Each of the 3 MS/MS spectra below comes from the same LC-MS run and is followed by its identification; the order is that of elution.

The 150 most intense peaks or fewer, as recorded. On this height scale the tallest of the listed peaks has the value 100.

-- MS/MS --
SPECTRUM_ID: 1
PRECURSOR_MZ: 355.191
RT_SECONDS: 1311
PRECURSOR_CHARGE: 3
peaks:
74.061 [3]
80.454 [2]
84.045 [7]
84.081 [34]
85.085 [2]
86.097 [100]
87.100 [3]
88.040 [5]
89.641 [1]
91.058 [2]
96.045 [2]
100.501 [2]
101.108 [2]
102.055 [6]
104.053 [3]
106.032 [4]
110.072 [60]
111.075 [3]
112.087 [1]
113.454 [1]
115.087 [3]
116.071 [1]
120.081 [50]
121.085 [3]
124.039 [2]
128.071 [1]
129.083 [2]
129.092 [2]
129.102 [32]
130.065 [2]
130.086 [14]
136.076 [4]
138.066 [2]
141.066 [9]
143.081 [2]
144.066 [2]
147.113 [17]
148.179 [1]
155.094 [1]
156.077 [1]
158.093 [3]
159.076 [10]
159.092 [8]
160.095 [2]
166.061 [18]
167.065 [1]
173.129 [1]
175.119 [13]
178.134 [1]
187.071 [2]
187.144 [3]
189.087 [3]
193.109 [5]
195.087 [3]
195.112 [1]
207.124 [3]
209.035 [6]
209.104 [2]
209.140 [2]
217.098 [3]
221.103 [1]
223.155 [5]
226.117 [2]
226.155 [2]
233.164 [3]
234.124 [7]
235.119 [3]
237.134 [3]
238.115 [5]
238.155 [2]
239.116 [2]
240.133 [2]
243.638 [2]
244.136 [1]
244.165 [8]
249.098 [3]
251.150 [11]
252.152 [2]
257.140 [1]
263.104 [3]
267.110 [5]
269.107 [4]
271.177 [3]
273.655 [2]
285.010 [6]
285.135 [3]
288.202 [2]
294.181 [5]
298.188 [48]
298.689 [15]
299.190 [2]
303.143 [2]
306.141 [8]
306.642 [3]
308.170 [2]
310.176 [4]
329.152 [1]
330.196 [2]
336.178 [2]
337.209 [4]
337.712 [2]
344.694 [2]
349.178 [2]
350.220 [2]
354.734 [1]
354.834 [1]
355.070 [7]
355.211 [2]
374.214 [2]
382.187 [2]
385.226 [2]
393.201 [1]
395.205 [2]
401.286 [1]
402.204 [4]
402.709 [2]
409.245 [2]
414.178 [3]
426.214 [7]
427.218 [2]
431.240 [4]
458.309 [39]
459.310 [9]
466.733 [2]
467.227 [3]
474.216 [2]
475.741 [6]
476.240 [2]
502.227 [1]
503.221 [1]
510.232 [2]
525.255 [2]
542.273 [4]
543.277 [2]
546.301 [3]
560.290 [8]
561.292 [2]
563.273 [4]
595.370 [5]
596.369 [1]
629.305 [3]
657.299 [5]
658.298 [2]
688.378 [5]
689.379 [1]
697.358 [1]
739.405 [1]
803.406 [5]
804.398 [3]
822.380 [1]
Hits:
1. IFDKEHFK | high
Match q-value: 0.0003
Labelled peaks:
147.113,y1
74.061,y1++
294.181,y2
431.240,y3
688.378,y5
344.694,y5++
803.406,y6
402.204,y6++
475.741,y7++
129.102,y1-H2O
130.086,y1-NH3
542.273,y4-H2O
336.178,y5-NH3++
393.201,y6-H2O++
466.733,y7-H2O++
467.227,y7-NH3++
243.638,b4-H2O++
233.164,a2
395.205,KEH internal
414.178,EHF internal
510.232,DKEH internal
84.045,Imm-E-H2O
84.081,Imm-K-NH3
86.097,Imm-L/I
88.040,Imm-D
101.108,Imm-K
102.055,Imm-E
110.072,Imm-H
120.081,Imm-F
85.085,Imm-K-NH3 iso1
87.100,Imm-L/I iso1
111.075,Imm-H iso1
121.085,Imm-F iso1
402.709,y6++ iso1
476.240,y7++ iso1
543.277,y4-H2O iso1
689.379,y5 iso1

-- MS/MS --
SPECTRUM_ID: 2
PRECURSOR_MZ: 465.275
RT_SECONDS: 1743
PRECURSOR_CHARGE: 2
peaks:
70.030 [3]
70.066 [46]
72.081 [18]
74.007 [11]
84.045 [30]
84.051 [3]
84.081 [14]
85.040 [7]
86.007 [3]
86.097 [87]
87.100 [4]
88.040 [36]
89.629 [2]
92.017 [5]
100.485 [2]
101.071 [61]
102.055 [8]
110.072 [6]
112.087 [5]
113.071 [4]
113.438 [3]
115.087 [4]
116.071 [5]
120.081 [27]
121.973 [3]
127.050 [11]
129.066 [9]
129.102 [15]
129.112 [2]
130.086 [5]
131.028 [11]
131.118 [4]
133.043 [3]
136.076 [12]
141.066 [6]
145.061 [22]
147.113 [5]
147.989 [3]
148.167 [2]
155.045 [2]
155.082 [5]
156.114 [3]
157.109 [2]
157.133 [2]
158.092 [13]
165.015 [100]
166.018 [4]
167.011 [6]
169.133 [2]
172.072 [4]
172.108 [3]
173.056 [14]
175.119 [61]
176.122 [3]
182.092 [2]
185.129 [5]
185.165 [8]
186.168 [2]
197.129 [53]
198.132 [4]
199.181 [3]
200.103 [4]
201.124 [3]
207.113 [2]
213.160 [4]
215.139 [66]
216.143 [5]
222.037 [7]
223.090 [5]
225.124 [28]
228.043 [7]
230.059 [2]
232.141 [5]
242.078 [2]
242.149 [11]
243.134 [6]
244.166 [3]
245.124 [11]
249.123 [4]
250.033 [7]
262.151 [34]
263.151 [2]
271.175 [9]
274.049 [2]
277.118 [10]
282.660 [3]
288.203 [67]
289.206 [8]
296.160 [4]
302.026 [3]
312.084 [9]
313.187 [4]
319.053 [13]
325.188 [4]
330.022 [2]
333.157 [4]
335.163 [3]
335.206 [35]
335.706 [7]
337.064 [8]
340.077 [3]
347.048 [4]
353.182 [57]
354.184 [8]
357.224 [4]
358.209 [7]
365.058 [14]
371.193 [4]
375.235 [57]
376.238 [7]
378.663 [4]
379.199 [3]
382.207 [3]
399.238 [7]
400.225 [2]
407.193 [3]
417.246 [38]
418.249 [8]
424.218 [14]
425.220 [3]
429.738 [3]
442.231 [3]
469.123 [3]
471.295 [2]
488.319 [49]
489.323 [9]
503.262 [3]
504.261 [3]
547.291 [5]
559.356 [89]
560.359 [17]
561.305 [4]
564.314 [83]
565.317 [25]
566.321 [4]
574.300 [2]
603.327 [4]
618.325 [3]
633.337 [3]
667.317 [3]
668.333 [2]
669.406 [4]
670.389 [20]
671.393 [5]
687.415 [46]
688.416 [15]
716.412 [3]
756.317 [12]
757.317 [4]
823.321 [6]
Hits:
1. ELQALLSR | high
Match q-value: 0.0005
Labelled peaks:
175.119,y1
262.151,y2
375.235,y3
488.319,y4
559.356,y5
687.415,y6
243.134,b2
371.193,b3
442.231,b4
157.109,y1-H2O
158.092,y1-NH3
245.124,y2-NH3
357.224,y3-H2O
358.209,y3-NH3
471.295,y4-NH3
271.175,y5-H2O++
669.406,y6-H2O
670.389,y6-NH3
335.206,y6-H2O++
225.124,b2-H2O
353.182,b3-H2O
424.218,b4-H2O
102.055,a1
215.139,a2
157.133,AL-CO internal
172.108,QA-CO internal
185.129,AL internal
200.103,QA internal
201.124,LS internal
242.149,LQ internal
313.187,LQA internal
84.045,Imm-E-H2O
86.097,Imm-L/I
101.071,Imm-Q
112.087,Imm-R-NH3
129.112,Imm-R
87.100,Imm-L/I iso1
176.122,y1 iso1
216.143,a2 iso1
263.151,y2 iso1
335.706,y6-H2O++ iso1
354.184,b3-H2O iso1
376.238,y3 iso1
425.220,b4-H2O iso1
489.323,y4 iso1
560.359,y5 iso1
671.393,y6-NH3 iso1
688.416,y6 iso1

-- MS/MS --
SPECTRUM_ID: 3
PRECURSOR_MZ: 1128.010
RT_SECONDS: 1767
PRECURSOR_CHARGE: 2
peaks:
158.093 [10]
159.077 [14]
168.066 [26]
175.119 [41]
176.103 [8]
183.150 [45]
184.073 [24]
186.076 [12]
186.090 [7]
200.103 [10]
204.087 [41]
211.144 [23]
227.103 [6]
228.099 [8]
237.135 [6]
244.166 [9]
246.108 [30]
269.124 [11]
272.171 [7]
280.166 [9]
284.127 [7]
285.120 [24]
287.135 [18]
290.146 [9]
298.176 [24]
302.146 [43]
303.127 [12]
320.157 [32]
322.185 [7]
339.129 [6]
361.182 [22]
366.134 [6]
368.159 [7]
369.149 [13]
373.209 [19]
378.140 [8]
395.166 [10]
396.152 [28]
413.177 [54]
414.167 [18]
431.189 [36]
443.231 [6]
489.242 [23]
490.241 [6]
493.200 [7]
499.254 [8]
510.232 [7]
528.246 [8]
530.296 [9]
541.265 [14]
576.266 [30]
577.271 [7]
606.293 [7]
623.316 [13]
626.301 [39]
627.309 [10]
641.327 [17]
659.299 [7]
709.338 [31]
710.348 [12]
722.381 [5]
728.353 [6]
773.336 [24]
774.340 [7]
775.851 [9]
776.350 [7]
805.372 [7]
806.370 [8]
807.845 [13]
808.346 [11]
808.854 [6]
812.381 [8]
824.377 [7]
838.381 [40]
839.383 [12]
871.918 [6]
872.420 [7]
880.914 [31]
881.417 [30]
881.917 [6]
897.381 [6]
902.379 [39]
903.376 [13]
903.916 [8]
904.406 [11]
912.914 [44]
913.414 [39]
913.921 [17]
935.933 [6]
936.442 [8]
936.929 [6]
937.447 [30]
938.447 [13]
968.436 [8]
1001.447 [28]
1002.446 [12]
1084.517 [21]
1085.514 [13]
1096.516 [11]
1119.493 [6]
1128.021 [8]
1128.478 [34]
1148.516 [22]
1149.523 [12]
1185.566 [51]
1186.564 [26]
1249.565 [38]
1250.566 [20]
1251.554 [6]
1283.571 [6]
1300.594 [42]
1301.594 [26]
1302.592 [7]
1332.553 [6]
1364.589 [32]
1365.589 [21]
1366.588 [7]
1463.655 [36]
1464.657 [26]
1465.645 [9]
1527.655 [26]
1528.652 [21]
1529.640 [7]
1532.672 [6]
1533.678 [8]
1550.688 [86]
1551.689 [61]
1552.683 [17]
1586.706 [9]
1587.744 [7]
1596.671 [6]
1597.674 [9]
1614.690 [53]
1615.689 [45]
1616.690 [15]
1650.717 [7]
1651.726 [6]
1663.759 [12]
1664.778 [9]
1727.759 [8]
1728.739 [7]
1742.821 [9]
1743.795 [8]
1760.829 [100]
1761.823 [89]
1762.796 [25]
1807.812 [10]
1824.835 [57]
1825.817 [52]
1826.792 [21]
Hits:
1. SGTGQPISYDTFVEM(+15.99)HQADR | high
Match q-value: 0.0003
Labelled peaks:
175.119,y1
290.146,y2
361.182,y3
489.242,y4
626.301,y5
773.336,y6
902.379,y7
1001.447,y8
1148.516,y9
1249.565,y10
1364.589,y11
1527.655,y12
1614.690,y13
807.845,y13++
1727.759,y14
1824.835,y15
912.914,y15++
246.108,b3
303.127,b4
431.189,b5
528.246,b6
641.327,b7
728.353,b8
158.093,y1-NH3
709.338,y6-CH4SO
838.381,y7-CH4SO
937.447,y8-CH4SO
1084.517,y9-CH4SO
1185.566,y10-CH4SO
1300.594,y11-CH4SO
1463.655,y12-CH4SO
1550.688,y13-CH4SO
1596.671,y13-H2O
1597.674,y13-NH3
775.851,y13-CH4SO++
1760.829,y15-CH4SO
1807.812,y15-NH3
880.914,y15-CH4SO++
903.916,y15-H2O++
904.406,y15-NH3++
968.436,y16-NH3++
228.099,b3-H2O
285.120,b4-H2O
413.177,b5-H2O
414.167,b5-NH3
510.232,b6-H2O
623.316,b7-H2O
1119.493,parent-NH3++
159.077,GT internal
183.150,PI-CO internal
200.103,QA internal
211.144,PI internal
269.124,TGQ-H2O internal
280.166,PIS-H2O internal
287.135,TGQ internal
298.176,PIS internal
576.266,PISYD internal
490.241,y4 iso1
577.271,PISYD internal iso1
627.309,y5 iso1
710.348,y6-CH4SO iso1
774.340,y6 iso1
776.350,y13-CH4SO++ iso1
808.346,y13++ iso1
808.854,y13++ iso2
839.383,y7-CH4SO iso1
881.417,y15-CH4SO++ iso1
881.917,y15-CH4SO++ iso2
903.376,y7 iso1
913.414,y15++ iso1
913.921,y15++ iso2
938.447,y8-CH4SO iso1
1002.446,y8 iso1
1085.514,y9-CH4SO iso1
1149.523,y9 iso1
1186.564,y10-CH4SO iso1
1250.566,y10 iso1
1301.594,y11-CH4SO iso1
1302.592,y11-CH4SO iso2
1365.589,y11 iso1
1366.588,y11 iso2
1464.657,y12-CH4SO iso1
1528.652,y12 iso1
1551.689,y13-CH4SO iso1
1552.683,y13-CH4SO iso2
1615.689,y13 iso1
1616.690,y13 iso2
1761.823,y15-CH4SO iso1

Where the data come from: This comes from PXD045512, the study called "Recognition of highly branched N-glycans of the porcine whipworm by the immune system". The sample was obtained from Trichuris suis. enzyme=trypsin. Instrument | Q Exactive.